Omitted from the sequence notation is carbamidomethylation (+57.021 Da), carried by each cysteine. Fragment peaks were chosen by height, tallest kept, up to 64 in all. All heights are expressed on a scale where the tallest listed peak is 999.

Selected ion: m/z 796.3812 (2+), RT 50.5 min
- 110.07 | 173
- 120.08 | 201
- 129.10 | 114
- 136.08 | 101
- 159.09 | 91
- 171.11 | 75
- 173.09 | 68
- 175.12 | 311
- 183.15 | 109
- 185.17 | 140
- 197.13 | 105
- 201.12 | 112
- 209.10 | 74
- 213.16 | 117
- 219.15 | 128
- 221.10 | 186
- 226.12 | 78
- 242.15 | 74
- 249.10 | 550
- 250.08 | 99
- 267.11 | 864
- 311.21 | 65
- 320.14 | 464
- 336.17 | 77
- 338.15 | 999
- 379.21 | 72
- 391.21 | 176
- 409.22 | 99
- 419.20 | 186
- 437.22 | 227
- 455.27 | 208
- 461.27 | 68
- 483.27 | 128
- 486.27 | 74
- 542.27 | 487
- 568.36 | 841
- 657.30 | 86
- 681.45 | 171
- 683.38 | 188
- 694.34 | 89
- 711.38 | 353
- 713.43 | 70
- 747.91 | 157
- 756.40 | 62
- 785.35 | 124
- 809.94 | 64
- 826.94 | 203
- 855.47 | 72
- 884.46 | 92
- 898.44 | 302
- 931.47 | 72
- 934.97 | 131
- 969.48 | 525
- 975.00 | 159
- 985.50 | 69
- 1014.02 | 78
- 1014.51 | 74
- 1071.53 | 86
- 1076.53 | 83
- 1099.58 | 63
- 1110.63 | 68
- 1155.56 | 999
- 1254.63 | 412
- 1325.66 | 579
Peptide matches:
* EHAVWALQDYGFR | 90%
PTMs: none
Monoisotopic mass: 1590.7579 Da
Precursor mass error: -6.3 ppm
Matched intensity: 60%
Bond coverage: 9 of 12
Species: Frankia alni
Matched peaks: 338.15 -> b3 | 1155.56 -> y9 | 267.11 -> b2 | 1325.66 -> y11 | 249.10 -> b2-18 | 969.48 -> y8 | 542.27 -> y4 | 320.14 -> b3-18 | 1254.63 -> y10 | 175.12 -> y1 | 898.44 -> y7 | 437.22 -> b4 | 120.08 -> imm(F) | 419.20 -> b4-18 | 110.07 -> imm(H) | 136.08 -> imm(Y) | 409.22 -> a4 | 159.09 -> imm(W) | 694.34 -> b6 | 657.30 -> y5 | 171.11 -> int(AV) | 242.15 -> int(LQ) | 209.10 -> int(HA) | 379.21 -> y3

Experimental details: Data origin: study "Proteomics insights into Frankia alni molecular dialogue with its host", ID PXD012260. Sample species: Frankia alni ACN14a. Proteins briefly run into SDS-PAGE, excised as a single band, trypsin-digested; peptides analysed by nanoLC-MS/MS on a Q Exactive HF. Sample conditions: strain: ACN14a. Enzymatic digestion was performed using trypsin.